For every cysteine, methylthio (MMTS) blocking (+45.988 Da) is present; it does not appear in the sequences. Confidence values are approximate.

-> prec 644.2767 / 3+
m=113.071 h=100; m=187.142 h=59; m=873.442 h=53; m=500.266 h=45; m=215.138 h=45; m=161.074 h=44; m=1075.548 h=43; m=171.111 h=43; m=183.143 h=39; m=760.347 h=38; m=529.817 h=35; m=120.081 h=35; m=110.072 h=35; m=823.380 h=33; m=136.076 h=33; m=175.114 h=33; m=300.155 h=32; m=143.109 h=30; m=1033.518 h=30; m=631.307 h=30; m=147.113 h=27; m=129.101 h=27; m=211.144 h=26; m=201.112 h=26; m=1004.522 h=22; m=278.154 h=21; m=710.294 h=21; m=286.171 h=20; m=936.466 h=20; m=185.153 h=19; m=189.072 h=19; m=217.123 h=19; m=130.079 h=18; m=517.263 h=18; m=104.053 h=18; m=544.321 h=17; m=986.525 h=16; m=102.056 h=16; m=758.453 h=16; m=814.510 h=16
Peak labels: 147.113: y(1)+ +K, 278.154: y(2)+ +M, 189.072: b(2)+ +GM, 129.101: y(1)-H2O+, 161.074: a(2)+, 102.056: imm. E, 104.053: imm. M, 110.072: imm. H, 120.081: imm. F
Peptide call: GMESCGIHETTFNSIMK
Confidence: 30%
Neutral mass: 1929.808 Da

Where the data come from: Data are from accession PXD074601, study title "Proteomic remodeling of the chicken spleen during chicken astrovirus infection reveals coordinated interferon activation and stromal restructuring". The sample was sourced from Gallus gallus. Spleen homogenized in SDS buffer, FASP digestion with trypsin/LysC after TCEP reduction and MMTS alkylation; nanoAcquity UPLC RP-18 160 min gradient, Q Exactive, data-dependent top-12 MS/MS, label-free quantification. The sample: strain: specific-pathogen-free White Leghorn; material: spleen; time: 4 days post-infection. Enzyme used for proteolysis: trypsin. Instrument | Q Exactive.